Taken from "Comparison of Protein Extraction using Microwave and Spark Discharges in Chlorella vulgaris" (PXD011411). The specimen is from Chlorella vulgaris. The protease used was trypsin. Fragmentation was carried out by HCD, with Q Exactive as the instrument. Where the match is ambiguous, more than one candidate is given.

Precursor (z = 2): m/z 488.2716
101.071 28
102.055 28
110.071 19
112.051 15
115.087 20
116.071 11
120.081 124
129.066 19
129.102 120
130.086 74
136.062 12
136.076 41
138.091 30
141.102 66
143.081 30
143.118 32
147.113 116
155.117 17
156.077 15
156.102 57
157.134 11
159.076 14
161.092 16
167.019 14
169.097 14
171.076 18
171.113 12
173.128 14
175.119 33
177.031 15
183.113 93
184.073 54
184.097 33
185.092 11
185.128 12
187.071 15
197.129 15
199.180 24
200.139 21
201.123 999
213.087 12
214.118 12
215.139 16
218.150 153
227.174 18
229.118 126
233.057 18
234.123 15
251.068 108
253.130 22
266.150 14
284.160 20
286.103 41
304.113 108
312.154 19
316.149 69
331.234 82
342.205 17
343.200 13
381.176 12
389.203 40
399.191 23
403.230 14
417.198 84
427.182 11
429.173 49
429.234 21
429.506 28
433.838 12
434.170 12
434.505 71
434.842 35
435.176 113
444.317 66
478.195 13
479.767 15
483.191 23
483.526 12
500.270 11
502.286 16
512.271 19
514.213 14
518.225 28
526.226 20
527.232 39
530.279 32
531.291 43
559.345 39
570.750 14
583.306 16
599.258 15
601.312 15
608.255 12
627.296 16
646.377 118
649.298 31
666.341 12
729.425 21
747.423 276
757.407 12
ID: DLTSDLLAK (99%)
Chemical formula: C42H74N10O16
Monoisotopic mass: 974.5284 Da
Precursor error: +0.2 ppm
Cleavages seen: 7 of 8
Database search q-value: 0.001
Taxon: Chlorella vulgaris
Termini: one end was not made by the enzyme
Order not shown by the fragments: D1-L2
Matched peaks: 129.10 [y1-H2O], 130.09 [y1-NH3], 147.11 [y1], 157.13 [int. LA-CO], 185.13 [int. LA], 197.13 [int. LT-H2O], 199.18 [int. LL-CO], 200.14 [y2-H2O], 201.12 [a2], 215.14 [int. LT], 218.15 [y2], 227.17 [int. LL], 229.12 [b2], 286.10 [int. TSD-H2O], 304.11 [int. TSD], 312.15 [b3-H2O], 316.15 [int. SDL], 331.23 [y3], 342.21 [int. DLL], 389.20 [a4], 399.19 [b4-H2O], 417.20 [b4], 429.23 [int. SDLL], 444.32 [y4], 514.21 [b5-H2O], 559.35 [y5], 627.30 [b6-H2O], 646.38 [y6], 747.42 [y7]